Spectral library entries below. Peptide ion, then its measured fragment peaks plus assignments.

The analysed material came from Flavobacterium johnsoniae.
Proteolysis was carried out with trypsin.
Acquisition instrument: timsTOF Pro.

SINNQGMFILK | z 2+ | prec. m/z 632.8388
mz = 708.409 RelativeIntensity = 100 id = y6, mz = 836.473 RelativeIntensity = 43 id = y7, mz = 520.351 RelativeIntensity = 41 id = y4
mz = 1065.559 RelativeIntensity = 41 id = y9 iso1, mz = 819.449 RelativeIntensity = 38 id = y7-NH3, mz = 1064.554 RelativeIntensity = 37 id = y9
mz = 950.507 RelativeIntensity = 35 id = y8, mz = 1030.498 RelativeIntensity = 34, mz = 1047.530 RelativeIntensity = 31 id = y9-NH3
mz = 1247.647 RelativeIntensity = 23, mz = 1064.563 RelativeIntensity = 22, mz = 651.391 RelativeIntensity = 21 id = y5
mz = 524.267 RelativeIntensity = 17 id = y9-NH3²⁺, mz = 1263.664 RelativeIntensity = 16, mz = 557.268 RelativeIntensity = 15 id = b5
mz = 436.182 RelativeIntensity = 12, mz = 260.194 RelativeIntensity = 11 id = y2, mz = 429.211 RelativeIntensity = 11 id = b4
mz = 1170.590 RelativeIntensity = 11, mz = 623.833 RelativeIntensity = 10 id = precursor-H2O²⁺, mz = 323.099 RelativeIntensity = 10
mz = 458.738 RelativeIntensity = 9, mz = 892.392 RelativeIntensity = 8 id = b8, mz = 916.470 RelativeIntensity = 7
mz = 522.229 RelativeIntensity = 7, mz = 692.288 RelativeIntensity = 7, mz = 711.416 RelativeIntensity = 7
mz = 523.214 RelativeIntensity = 7, mz = 1188.608 RelativeIntensity = 7, mz = 446.240 RelativeIntensity = 7
mz = 315.169 RelativeIntensity = 7 id = b3, mz = 597.265 RelativeIntensity = 7 id = b6-NH3, mz = 615.314 RelativeIntensity = 6
mz = 539.248 RelativeIntensity = 6 id = b5-H2O, mz = 789.452 RelativeIntensity = 6, mz = 594.318 RelativeIntensity = 6
mz = 560.285 RelativeIntensity = 6, mz = 691.321 RelativeIntensity = 6, mz = 728.306 RelativeIntensity = 6 id = b7-NH3
mz = 558.791 RelativeIntensity = 6, mz = 759.385 RelativeIntensity = 6, mz = 511.159 RelativeIntensity = 5
mz = 368.125 RelativeIntensity = 5, mz = 1118.592 RelativeIntensity = 5, mz = 416.481 RelativeIntensity = 5
mz = 449.221 RelativeIntensity = 5 id = GMFI internal, mz = 675.254 RelativeIntensity = 5, mz = 533.221 RelativeIntensity = 5
mz = 560.248 RelativeIntensity = 5, mz = 604.246 RelativeIntensity = 5, mz = 772.305 RelativeIntensity = 5
mz = 929.434 RelativeIntensity = 5, mz = 1075.528 RelativeIntensity = 5, mz = 874.380 RelativeIntensity = 5 id = b8-H2O
mz = 593.801 RelativeIntensity = 5, mz = 787.389 RelativeIntensity = 5, mz = 243.106 RelativeIntensity = 5
mz = 476.266 RelativeIntensity = 5, mz = 559.281 RelativeIntensity = 5, mz = 761.334 RelativeIntensity = 5
mz = 589.818 RelativeIntensity = 5, mz = 363.171 RelativeIntensity = 4, mz = 606.802 RelativeIntensity = 4
mz = 658.233 RelativeIntensity = 4
Estimated probability: 99%

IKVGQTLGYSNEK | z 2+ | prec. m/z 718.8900
mz = 1436.776 RelativeIntensity = 100 id = precursor, mz = 1323.692 RelativeIntensity = 11 id = y12, mz = 1096.531 RelativeIntensity = 10 id = y10
mz = 1195.590 RelativeIntensity = 4 id = y11, mz = 710.384 RelativeIntensity = 4 id = precursor-NH3²⁺, mz = 640.290 RelativeIntensity = 3 id = y5
mz = 390.199 RelativeIntensity = 3 id = y3, mz = 567.279 RelativeIntensity = 2, mz = 960.535 RelativeIntensity = 2 id = b9
mz = 1291.674 RelativeIntensity = 2, mz = 645.841 RelativeIntensity = 2 id = b12²⁺, mz = 430.230 RelativeIntensity = 2
mz = 499.283 RelativeIntensity = 2, mz = 709.882 RelativeIntensity = 2 id = precursor-H2O²⁺, mz = 396.219 RelativeIntensity = 2
mz = 355.162 RelativeIntensity = 2, mz = 478.234 RelativeIntensity = 2, mz = 1064.607 RelativeIntensity = 2
mz = 1020.404 RelativeIntensity = 1, mz = 1039.496 RelativeIntensity = 1 id = y9, mz = 256.165 RelativeIntensity = 1
mz = 535.190 RelativeIntensity = 1, mz = 535.252 RelativeIntensity = 1, mz = 627.375 RelativeIntensity = 1 id = b6
mz = 736.578 RelativeIntensity = 1, mz = 911.471 RelativeIntensity = 1, mz = 314.179 RelativeIntensity = 1
mz = 780.486 RelativeIntensity = 1, mz = 810.412 RelativeIntensity = 1 id = y7
Estimated probability: 99%